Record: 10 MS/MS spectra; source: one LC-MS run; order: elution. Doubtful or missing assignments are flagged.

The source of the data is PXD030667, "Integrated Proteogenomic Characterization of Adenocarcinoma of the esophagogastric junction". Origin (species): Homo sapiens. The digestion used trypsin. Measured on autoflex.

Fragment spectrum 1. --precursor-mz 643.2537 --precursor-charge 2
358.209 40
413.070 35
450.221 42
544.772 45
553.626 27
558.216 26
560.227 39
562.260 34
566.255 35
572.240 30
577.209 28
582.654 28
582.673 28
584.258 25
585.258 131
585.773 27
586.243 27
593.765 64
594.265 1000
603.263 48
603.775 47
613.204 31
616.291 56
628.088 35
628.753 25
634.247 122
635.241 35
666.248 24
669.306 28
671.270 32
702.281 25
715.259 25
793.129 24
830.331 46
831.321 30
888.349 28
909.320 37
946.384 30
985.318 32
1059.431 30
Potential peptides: {"RGSSS[+79.9663]DEEGGPK": "35%", "RGSS[+79.9663]SDEEGGPK": "30%", "RGS[+79.9663]SSDEEGGPK": "25%"}
Fragment assignments for the leading candidate: [(358.209, "y4"), (572.240, "b6-H3PO4"), (594.265, "precursor-H3PO4^2"), (616.291, "y6"), (634.247, "precursor-H2O^2"), (830.331, "b8-H3PO4"), (985.318, "b9")]

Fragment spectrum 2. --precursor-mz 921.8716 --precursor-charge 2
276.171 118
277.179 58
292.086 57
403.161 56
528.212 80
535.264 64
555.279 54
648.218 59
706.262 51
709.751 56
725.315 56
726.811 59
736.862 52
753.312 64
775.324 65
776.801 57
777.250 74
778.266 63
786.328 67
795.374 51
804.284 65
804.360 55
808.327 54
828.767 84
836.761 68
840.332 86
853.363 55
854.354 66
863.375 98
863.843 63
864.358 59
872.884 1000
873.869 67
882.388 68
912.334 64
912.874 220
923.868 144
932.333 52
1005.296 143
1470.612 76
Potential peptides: {"HSAGS[+79.9663]GAEESNSSSTVQK": "50%", "HS[+79.9663]AGSGAEESNSSSTVQK": "35%"}
Fragment assignments for the leading candidate: [(648.218, "b7"), (725.315, "y15-H3PO4^2"), (777.250, "b8"), (804.360, "y17-H3PO4^2"), (808.327, "b9-H3PO4"), (853.363, "y17^2"), (872.884, "precursor-H3PO4^2"), (912.874, "precursor-H2O^2"), (1470.612, "b16-H3PO4")]

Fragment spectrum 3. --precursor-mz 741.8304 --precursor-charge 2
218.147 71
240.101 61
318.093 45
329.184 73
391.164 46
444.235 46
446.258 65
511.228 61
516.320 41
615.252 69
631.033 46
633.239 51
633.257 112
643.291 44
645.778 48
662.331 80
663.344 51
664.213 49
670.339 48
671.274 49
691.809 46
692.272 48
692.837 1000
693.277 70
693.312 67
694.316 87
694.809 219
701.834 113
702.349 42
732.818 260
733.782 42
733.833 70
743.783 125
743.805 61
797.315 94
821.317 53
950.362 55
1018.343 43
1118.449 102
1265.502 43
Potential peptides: {"GPVRS[+79.9663]EDESVEAK": "90%"}
Fragment assignments: [(218.147, "y2"), (329.184, "y3-H2O"), (446.258, "y4"), (615.252, "y10^2"), (633.257, "b11^2"), (662.331, "y6"), (692.837, "precursor-H3PO4^2"), (732.818, "precursor-H2O^2"), (821.317, "b7"), (950.362, "b8"), (1118.449, "b10-H2O"), (1265.502, "b11")]

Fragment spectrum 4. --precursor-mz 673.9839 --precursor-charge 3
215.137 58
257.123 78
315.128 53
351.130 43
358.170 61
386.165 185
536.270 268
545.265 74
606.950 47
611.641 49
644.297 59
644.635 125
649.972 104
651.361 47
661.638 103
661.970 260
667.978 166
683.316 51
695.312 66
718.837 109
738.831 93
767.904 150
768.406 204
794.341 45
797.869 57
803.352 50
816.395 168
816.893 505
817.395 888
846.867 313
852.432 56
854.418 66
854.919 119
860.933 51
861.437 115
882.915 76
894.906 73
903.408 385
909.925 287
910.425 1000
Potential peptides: {"TLLSESSSQSSKS[+79.9663]PSLSSK": "40%", "TLLSESSSQSSKSPS[+79.9663]LSSK": "15%", "TLLSESSSQSSKSPSLS[+79.9663]SK": "10%", "TLLSESSSQSSKSPSLSS[+79.9663]K": "10%"}
Fragment assignments for the leading candidate: [(215.137, "b2"), (667.978, "precursor-H2O^3"), (695.312, "y13^2"), (738.831, "y14^2"), (794.341, "y15-H2O^2"), (797.869, "y16-H3PO4^2"), (803.352, "y15^2"), (846.867, "y16^2"), (854.418, "y17-H3PO4^2"), (854.919, "y17-H3PO4^2 isotope"), (903.408, "y17^2")]

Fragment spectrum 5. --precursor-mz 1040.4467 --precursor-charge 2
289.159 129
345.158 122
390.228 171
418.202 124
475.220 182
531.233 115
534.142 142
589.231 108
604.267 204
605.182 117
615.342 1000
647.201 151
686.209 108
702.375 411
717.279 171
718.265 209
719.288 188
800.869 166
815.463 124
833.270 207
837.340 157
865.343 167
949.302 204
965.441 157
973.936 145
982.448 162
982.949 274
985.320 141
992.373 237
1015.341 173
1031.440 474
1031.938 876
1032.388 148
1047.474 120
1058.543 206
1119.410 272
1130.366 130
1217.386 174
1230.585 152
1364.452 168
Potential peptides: {"QPSS[+79.9663]PSGEGDGGELSPQGVSK": "70%", "QPS[+79.9663]SPSGEGDGGELSPQGVSK": "20%"}
Fragment assignments for the leading candidate: [(390.228, "y4"), (615.342, "y6"), (647.201, "b6-NH3"), (702.375, "y7"), (800.869, "y17^2"), (815.463, "y8"), (833.270, "b8-NH3"), (1031.440, "precursor-H2O^2"), (1031.938, "precursor-NH3^2"), (1058.543, "y11"), (1230.585, "y13")]

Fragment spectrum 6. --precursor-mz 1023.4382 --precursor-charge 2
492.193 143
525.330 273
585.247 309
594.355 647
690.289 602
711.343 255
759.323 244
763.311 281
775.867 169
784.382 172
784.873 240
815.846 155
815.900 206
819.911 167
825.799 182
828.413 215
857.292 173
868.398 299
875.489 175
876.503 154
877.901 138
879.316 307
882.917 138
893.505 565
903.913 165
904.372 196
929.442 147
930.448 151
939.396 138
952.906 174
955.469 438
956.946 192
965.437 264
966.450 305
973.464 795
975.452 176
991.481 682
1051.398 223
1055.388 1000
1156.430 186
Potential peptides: {"KPVTVS[+79.9663]PTTPTS[+79.9663]PTEGEAS": "80%"}
Fragment assignments: [(492.193, "y5"), (525.330, "b5"), (585.247, "int(PTEGEA)"), (594.355, "b6-H3PO4"), (690.289, "y7"), (759.323, "y8-H3PO4"), (857.292, "y8"), (893.505, "b9-H3PO4"), (973.464, "b9-H2O"), (991.481, "b9"), (1055.388, "y10"), (1156.430, "y11")]

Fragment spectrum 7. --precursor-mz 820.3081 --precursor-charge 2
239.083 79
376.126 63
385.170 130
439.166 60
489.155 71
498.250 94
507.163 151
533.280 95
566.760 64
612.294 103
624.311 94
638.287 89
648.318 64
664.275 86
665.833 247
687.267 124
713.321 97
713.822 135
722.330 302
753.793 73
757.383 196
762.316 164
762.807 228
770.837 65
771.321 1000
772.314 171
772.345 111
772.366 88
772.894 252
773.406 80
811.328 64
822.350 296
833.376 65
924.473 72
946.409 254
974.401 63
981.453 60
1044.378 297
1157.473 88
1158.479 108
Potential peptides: {"S[+79.9663]VSEINS[+79.9663]DDELSGK": "75%", "S[+79.9663]VSEINSDDELS[+79.9663]GK": "10%", "SVS[+79.9663]EINS[+79.9663]DDELSGK": "5%"}
Fragment assignments for the leading candidate: [(239.083, "a2"), (385.170, "b4-H3PO4"), (498.250, "b5-H3PO4"), (612.294, "b6-H3PO4"), (638.287, "y12-H3PO4^2"), (648.318, "y6"), (687.267, "y12^2"), (771.321, "precursor-H3PO4^2"), (946.409, "y9-H3PO4"), (1044.378, "y9"), (1157.473, "y10"), (1158.479, "y10 isotope")]

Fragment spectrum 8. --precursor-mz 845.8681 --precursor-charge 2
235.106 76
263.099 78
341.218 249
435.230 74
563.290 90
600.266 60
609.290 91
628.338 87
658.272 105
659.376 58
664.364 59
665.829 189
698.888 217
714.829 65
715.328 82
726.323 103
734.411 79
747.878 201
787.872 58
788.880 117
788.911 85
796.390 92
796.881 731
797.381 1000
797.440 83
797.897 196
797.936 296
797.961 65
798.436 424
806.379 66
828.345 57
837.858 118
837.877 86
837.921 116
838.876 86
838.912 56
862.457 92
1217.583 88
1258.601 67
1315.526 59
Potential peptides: {"DFLGSSEES[+79.9663]EKNLR": "45%", "DFLGSS[+79.9663]EESEKNLR": "10%", "DFLGS[+79.9663]SEESEKNLR": "5%"}
Fragment assignments for the leading candidate: [(235.106, "a2"), (263.099, "b2"), (609.290, "y11-H3PO4^2"), (658.272, "y11^2"), (659.376, "y5"), (665.829, "y12-H3PO4^2"), (1315.526, "y11")]

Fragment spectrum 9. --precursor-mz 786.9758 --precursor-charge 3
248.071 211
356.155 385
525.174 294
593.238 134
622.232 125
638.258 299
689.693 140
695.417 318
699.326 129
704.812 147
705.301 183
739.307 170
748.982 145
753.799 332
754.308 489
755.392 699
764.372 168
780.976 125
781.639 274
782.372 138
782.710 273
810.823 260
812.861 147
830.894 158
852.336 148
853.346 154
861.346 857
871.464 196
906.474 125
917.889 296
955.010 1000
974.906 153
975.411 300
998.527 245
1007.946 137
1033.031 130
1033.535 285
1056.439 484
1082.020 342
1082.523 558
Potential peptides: {"SC[+57.0215]YNLTNPS[+79.9663]DSGRGSS[+79.9663]LLDR": "20%", "SC[+57.0215]YNLTNPSDSGRGS[+79.9663]S[+79.9663]LLDR": "20%", "SC[+57.0215]YNLTNPS[+79.9663]DSGRGS[+79.9663]SLLDR": "15%", "SC[+57.0215]YNLTNPSDS[+79.9663]GRGSS[+79.9663]LLDR": "15%"}
Fragment assignments for the leading candidate: [(248.071, "b2"), (525.174, "b4"), (638.258, "b5"), (704.812, "y13-H3PO4^2"), (739.307, "b6"), (753.799, "y13^2"), (780.976, "precursor-H2O^3"), (810.823, "y14^2"), (852.336, "y15-H2O^2"), (853.346, "b7"), (861.346, "y15^2"), (917.889, "y16^2"), (974.906, "y17^2"), (975.411, "y17^2 isotope"), (1056.439, "y18^2")]

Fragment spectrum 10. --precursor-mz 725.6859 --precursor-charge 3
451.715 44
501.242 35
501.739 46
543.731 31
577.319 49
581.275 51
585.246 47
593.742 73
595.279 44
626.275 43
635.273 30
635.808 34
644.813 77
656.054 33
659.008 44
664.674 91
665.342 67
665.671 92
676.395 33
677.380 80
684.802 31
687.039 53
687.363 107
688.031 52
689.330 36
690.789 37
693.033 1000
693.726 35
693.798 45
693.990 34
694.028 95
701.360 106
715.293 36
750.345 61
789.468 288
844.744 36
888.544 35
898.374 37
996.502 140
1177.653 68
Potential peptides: {"LSGGHS[+79.9663]LHETSTVLVETVTK": "50%", "LS[+79.9663]GGHSLHETSTVLVETVTK": "30%", "LSGGHSLHET[+79.9663]STVLVETVTK": "10%"}
Fragment assignments for the leading candidate: [(501.242, "b10-H3PO4^2"), (577.319, "y5"), (593.742, "b11^2"), (595.279, "b12-H3PO4^2"), (635.273, "b12-H2O^2"), (644.813, "b13-H3PO4^2"), (676.395, "y6"), (684.802, "b13-H2O^2"), (693.033, "precursor-H3PO4^3"), (693.798, "b13^2"), (701.360, "b14-H3PO4^2"), (750.345, "b14^2"), (789.468, "y7"), (888.544, "y8"), (1177.653, "y11")]